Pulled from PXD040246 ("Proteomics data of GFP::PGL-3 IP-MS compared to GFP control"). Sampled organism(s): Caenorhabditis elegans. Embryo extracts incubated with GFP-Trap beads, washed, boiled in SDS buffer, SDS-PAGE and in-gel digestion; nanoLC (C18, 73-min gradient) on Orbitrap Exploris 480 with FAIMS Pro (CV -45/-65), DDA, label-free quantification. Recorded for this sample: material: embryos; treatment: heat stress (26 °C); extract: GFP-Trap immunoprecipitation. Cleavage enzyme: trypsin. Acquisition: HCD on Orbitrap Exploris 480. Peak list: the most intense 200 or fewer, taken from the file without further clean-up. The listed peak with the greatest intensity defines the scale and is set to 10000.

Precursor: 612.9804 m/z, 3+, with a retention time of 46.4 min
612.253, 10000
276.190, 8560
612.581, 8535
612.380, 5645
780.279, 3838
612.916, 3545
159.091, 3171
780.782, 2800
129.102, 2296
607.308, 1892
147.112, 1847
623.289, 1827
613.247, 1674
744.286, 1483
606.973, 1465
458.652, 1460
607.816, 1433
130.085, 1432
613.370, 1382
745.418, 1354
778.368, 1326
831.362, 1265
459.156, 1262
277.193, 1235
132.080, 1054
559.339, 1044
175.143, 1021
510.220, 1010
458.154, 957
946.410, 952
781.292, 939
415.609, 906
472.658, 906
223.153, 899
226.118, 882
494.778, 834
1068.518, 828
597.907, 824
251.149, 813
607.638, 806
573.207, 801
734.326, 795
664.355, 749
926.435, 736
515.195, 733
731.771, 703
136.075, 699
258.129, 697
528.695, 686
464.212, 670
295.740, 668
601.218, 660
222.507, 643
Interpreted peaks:
y1 +K: 147.112
y5: 559.339
y6 +W: 745.418
y8^2 +DK: 494.778
y11^2 +LPE: 664.355
b5: 623.289
y1-18: 129.102
y1-17: 130.085
b7-18: 831.362
b8-18: 946.410
precursor-18^3: 606.973
precursor-17^3: 607.308
immonium W: 159.091
precursor-17^3 iso1: 607.638
Putative IDs:
1. EGWHLPEDKWAEVIK (confidence 90%)
PTMs: none; Chemical formula: C86H125N21O24; Calculated monoisotopic mass: 1835.9206 Da; Mass error: -0.7 ppm; Taxon: Caenorhabditis elegans; Observed mass: 1835.919 Da